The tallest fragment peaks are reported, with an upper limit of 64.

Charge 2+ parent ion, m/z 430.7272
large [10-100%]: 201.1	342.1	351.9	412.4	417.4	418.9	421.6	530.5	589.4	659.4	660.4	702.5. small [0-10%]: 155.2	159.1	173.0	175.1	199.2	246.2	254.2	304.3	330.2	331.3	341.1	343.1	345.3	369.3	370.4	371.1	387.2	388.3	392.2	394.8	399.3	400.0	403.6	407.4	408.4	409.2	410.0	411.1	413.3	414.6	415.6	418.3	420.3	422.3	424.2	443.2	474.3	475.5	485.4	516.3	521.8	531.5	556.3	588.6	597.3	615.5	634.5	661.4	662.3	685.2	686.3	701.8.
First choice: GTLDEVAR (0.99)
PTMs: none; Calculated monoisotopic mass: 859.4399 Da; Precursor mass error: -0.1 ppm; Cleavages seen: 6 of 7; Order taken from the database: G1-T2
Annotation:
b2+ 159.1
y1+ 175.1
y2+ 246.2
b3-H2O+ 254.2
y3+ 345.3
y6++ 351.9
b4+ 387.2
prec-H2O++ 421.6
y4+ 474.3
b5+ 516.3
y5+ 589.4
b6-H2O+ 597.3
b7+ 686.3
y6+ 702.5

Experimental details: Species in the dataset: Bathymodiolus thermophilus and Bathymodiolus azoricus. Experimental condition: material: gill tissue. Proteins were proteolysed with trypsin. Fragment m/z values are accurate only to about 0.5.